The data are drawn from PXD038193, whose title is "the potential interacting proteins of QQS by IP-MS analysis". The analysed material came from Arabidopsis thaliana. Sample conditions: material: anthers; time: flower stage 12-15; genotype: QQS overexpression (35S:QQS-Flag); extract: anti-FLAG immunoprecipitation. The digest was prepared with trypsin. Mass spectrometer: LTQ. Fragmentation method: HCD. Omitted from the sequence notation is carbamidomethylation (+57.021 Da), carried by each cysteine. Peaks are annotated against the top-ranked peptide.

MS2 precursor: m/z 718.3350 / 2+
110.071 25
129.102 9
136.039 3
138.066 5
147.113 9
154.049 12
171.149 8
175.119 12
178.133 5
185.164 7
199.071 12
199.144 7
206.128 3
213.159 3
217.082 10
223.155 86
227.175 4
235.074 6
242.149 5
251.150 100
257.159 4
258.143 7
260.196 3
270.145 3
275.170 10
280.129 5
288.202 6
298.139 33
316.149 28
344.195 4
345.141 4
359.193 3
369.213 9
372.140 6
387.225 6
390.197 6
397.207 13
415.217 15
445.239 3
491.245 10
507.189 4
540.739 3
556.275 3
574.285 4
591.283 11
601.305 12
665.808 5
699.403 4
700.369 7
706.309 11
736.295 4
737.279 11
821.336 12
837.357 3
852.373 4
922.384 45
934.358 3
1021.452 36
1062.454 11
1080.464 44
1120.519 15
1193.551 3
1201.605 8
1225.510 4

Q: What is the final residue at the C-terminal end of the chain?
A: Arginine (R)

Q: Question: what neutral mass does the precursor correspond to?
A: That works out to 1434.655 Da: (m/z − 1.00728) × 2.

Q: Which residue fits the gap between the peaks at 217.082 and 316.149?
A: Spacing 99.067 -> valine (V), residue mass 99.068.

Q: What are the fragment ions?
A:
175.119  y1 +R
591.283  y5
706.309  y6 +D
821.336  y7 +D
922.384  y8 +T
1021.452  y9 +V
1120.519  y10 +V
217.082  b2 +ES
316.149  b3 +V
415.217  b4 +V
345.141  y6-NH3²⁺
199.071  b2-H2O
298.139  b3-H2O
397.207  b4-H2O
387.225  a4

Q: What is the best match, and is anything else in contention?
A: ESVVVTDDSNSQR
Posterior probability: 99%